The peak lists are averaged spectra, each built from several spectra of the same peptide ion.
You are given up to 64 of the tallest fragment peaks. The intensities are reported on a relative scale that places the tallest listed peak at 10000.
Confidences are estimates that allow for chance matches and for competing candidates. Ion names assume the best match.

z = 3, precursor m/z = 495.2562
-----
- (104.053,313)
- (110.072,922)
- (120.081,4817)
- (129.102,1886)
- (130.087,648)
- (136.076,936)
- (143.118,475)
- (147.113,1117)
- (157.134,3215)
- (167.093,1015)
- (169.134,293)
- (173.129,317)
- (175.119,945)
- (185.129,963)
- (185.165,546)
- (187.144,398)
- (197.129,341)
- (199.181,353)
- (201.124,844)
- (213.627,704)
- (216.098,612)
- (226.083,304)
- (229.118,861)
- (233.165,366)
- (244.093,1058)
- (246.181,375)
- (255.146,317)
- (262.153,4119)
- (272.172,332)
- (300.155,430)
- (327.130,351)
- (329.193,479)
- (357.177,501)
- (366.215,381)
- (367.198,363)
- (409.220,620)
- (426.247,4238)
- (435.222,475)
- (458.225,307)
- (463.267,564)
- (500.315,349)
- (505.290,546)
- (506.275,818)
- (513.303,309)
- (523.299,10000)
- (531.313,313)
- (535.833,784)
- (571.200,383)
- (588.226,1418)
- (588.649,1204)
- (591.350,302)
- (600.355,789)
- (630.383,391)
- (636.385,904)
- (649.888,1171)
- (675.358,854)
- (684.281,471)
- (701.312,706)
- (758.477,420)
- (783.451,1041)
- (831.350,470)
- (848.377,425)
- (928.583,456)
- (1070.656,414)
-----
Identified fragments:
| m/z | ion |
|---|---|
| 175.119 | y1 |
| 272.172 | y2 |
| 329.193 | y3 |
| 426.247 | y4 |
| 213.627 | y4++ |
| 523.299 | y5 |
| 262.153 | y5++ |
| 636.385 | y6 |
| 783.451 | y7 |
| 244.093 | b2 |
| 588.226 | b5 |
| 701.312 | b6 |
| 848.377 | b7 |
| 255.146 | y2-NH3 |
| 409.220 | y4-NH3 |
| 506.275 | y5-NH3 |
| 226.083 | b2-H2O |
| 327.130 | b3-H2O |
| 571.200 | b5-NH3 |
| 684.281 | b6-NH3 |
| 831.350 | b7-NH3 |
| 216.098 | a2 |
| 357.177 | internal NEL |
| 458.225 | internal TNEL |
| 120.081 | Imm-F |
ID: NETNELFIPPGPR (confidence 99%)
Modifications: none; Calculated monoisotopic mass: 1482.7467 Da; From protein: Energy-dependent translational throttle protein EttA (ettA, P0A9W3); Residues: 306-318; Organism: Escherichia coli

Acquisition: Sample: Escherichia coli. Fragmentation was carried out by HCD.